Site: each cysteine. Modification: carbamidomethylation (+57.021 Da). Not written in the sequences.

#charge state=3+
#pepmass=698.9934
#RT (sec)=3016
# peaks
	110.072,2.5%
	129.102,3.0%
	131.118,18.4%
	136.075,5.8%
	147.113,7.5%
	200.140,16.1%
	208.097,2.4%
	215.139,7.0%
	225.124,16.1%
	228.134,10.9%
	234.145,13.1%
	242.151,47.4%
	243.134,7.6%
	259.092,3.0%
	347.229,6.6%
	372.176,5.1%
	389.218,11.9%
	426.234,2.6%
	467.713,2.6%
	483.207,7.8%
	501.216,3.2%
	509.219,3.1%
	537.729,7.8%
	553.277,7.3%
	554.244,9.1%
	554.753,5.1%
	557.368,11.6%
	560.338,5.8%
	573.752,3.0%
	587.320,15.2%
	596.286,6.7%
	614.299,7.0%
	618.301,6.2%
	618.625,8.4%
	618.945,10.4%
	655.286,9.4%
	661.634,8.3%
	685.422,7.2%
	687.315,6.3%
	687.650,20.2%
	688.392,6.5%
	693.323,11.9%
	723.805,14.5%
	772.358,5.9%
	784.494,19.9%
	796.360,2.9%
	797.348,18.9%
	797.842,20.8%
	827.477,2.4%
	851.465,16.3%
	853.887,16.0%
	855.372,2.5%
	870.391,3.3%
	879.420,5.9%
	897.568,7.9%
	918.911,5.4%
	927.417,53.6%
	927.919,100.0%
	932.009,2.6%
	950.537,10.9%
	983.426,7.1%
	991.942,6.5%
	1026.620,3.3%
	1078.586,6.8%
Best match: LQFLFHSDSSHNEWGYK [near certain]
Calculated mass: 2093.9595 Da
Mass error: -0.6 ppm
Matched intensity: 47%
Bonds covered: 8 of 16
From protein: Zinc finger ZZ-type and EF-hand domain-containing protein 1 (ZZEF1, O43149)
Residues: 1171-1187
Species: Homo sapiens
Measured neutral mass: 2093.958 Da
Residues whose order the peaks leave open: L1-Q2, H6-D8, S9-H11, N12-E13, W14-Y16
Assignments:
927.919,y15 2+ 13C
927.417,y15 2+
242.151,b2
797.348,y13 2+
225.124,b2-NH3
853.887,y14 2+
723.805,y12 2+
389.218,b3
693.323,parent-NH3 3+
554.244,y9 2+
147.113,y1
553.277,y4
136.075,imm Y
918.911,y15-NH3 2+
129.102,y1-H2O
796.360,y6
110.072,imm H

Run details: The sample material stems from Homo sapiens. The enzyme used for digestion was trypsin. The data were collected using HCD fragmentation.